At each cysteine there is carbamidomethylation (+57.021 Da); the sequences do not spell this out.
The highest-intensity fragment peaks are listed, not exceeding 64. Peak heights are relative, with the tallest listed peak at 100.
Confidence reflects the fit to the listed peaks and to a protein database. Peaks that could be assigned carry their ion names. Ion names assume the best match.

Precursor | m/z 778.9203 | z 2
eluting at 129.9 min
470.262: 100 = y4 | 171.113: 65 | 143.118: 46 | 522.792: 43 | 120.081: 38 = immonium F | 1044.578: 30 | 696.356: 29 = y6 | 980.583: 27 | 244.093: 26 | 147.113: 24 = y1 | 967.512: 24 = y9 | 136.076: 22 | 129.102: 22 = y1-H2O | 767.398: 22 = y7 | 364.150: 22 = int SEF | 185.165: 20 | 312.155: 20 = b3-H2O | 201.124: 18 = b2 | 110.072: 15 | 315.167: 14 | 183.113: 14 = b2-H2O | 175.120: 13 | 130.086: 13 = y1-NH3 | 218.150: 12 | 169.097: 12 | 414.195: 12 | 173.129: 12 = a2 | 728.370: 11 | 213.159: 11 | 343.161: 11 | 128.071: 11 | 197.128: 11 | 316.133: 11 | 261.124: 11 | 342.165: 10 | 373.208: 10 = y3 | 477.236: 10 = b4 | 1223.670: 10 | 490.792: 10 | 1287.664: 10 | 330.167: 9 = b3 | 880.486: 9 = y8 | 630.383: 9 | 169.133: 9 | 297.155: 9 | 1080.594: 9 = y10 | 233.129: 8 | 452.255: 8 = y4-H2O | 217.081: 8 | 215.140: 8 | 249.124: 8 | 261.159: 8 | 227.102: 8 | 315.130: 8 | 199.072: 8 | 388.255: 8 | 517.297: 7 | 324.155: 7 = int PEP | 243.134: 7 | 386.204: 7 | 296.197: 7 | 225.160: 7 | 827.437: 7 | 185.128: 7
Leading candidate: ISEFLSLAPEPPEK, probability 90%
Modifications: none
Formula: C72H113N15O23
Theoretical neutral mass: 1555.8134 Da
Precursor mass error: +8.1 ppm
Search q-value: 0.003
Protein's organism: Caenorhabditis elegans

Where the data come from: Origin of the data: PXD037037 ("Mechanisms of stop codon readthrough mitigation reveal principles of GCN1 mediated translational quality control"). The study's record names Caenorhabditis elegans and Homo sapiens. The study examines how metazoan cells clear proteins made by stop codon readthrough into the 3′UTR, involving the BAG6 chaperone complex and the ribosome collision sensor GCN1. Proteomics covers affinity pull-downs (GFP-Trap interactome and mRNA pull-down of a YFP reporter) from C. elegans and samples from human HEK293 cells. Protein digestion was performed with trypsin. The instrument was Q Exactive HF, and the fragmentation method was HCD.